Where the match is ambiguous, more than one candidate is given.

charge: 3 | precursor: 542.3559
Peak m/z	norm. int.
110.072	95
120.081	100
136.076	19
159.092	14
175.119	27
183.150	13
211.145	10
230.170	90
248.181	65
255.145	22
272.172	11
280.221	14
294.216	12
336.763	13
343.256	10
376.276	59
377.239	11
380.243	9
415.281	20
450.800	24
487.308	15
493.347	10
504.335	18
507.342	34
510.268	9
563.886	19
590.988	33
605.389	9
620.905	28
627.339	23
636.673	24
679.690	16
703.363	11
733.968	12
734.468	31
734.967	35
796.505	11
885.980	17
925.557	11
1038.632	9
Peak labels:
m/z 175.119: y1 +R
m/z 272.172: y2 +P
m/z 796.505: y7
m/z 1038.632: y9 +IE
m/z 294.216: b1^2 +(tmt)-K(tmt)
m/z 415.281: b3^2 +IE
m/z 450.800: b4^2 +A
m/z 507.342: b5^2 +L
m/z 563.886: b6^2 +L
m/z 620.905: b7^2 +N
m/z 255.145: y2-NH3
m/z 230.170: intact tag
Proposed sequence: (tmt)-K(tmt)IEALLNLPR
Estimated confidence: 0.99
Modifications: a TMT 6/10/11-plex tag on the N-terminus and a TMT 6/10/11-plex tag on K1
Molecular formula: C69[13C]8H135N17[15N]2O18
Error: +1.1 ppm
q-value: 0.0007
Precursor neutral mass: 1624.046 Da
Residues the ladder does not order: I2-E3

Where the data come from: Sample from Homo sapiens. Proteins were cut into peptides with trypsin. The peptide ions were fragmented by HCD; the mass spectrometer was Q Exactive.